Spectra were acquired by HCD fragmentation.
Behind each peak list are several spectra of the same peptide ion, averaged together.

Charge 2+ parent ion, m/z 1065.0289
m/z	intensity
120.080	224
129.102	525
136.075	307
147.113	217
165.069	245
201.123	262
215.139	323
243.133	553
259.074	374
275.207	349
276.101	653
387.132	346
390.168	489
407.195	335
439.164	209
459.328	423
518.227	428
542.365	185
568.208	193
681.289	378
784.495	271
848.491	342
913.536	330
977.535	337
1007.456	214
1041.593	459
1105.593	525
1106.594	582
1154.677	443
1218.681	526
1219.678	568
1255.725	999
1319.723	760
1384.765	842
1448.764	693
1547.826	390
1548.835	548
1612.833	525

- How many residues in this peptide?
  17 residues in total.

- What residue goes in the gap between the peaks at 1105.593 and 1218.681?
  Gap 113.088: leucine or isoleucine (L/I), residue mass 113.084.

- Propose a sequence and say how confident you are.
  LEM[Oxidation]QYETLQEELM[Oxidation]ALKK (confident)

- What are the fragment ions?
  1255.725 [y11-CH4SO+], 1384.765 [y12-CH4SO+], 1319.723 [y11+], 1448.764 [y12+], 276.101 [internal M[Oxidation]Q], 1106.594 [y9+ isotope], 1219.678 [y10+ isotope], 243.133 [b2+], 1548.835 [y13-CH4SO+ isotope], 1218.681 [y10+], 129.102 [y1-H2O+], 1105.593 [y9+], 390.168 [b3+], 1041.593 [y9-CH4SO+], 1154.677 [y10-CH4SO+], 518.227 [b4+], 459.328 [y4+], 1547.826 [y13-CH4SO+], 681.289 [b5+], 275.207 [y2+], 848.491 [y7+], 977.535 [y8+], 913.536 [y8-CH4SO+], 215.139 [a2+], 136.075 [imm. Y], 784.495 [y7-CH4SO+], 147.113 [y1+], 439.164 [internal M[Oxidation]QY], 568.208 [internal EM[Oxidation]QY], 542.365 [y5-CH4SO+]

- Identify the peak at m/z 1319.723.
  The peak at m/z 1319.723 is y11+: the last 11 residues (TLQEELMALKK), charge 1+.

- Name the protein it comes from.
  Keratin, type I cytoskeletal 9 (KRT9, P35527), residues 274 to 290.